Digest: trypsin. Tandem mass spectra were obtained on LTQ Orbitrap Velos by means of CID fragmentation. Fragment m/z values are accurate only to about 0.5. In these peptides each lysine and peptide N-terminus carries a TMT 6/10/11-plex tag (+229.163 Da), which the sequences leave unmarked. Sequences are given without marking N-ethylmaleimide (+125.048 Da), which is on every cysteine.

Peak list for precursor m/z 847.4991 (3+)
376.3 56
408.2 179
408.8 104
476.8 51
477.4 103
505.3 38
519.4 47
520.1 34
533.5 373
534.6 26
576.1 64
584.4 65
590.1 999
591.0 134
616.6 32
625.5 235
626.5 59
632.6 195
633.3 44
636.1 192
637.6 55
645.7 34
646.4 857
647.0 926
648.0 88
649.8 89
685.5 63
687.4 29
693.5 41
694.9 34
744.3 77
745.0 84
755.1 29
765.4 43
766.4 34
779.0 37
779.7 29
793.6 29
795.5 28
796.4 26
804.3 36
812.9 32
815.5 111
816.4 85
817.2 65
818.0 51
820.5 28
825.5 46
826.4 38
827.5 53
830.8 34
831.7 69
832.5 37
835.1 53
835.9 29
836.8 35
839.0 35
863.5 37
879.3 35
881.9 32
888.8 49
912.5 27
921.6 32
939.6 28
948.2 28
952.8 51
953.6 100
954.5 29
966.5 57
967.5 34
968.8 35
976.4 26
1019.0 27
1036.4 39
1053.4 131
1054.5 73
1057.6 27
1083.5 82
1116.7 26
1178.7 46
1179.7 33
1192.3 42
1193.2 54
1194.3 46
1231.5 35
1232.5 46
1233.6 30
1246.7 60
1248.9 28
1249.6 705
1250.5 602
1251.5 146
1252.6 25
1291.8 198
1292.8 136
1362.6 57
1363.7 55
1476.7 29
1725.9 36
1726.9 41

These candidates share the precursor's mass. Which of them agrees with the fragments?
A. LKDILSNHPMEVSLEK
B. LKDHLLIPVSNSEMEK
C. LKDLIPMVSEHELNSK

Pick B, LKDHLLIPVSNSEMEK. Match counts for b and y ions: 11 for A, 25 for B and 7 for C.

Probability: 0.99
Peak labels: 590.1 (b6++) | 646.4 (b7++) | 1249.6 (y9) | 1250.5 (y9 iso1) | 533.5 (b5++) | 625.5 (y9++) | 1291.8 (b7) | 636.1 (y3 or b13+++) | 408.2 (b3++) | 1292.8 (b7 iso1) | 1053.4 (y7) | 815.5 (b3) | 1083.5 (b15++) | 1054.5 (y7 iso1) | 966.5 (y6) | 1362.6 (y10) | 376.3 (y1) | 1363.7 (y10 iso1) | 476.8 (b4++) | 1178.7 (b6) | 765.4 (y4) | 1726.9 (y13 iso1) | 1036.4 (y7-NH3) | 505.3 (y2) | 863.5 (y13++) | 1725.9 (y13) | 1231.5 (y9-H2O) | 694.9 (b8++) | 967.5 (y6 iso1) | 1179.7 (b6 iso1)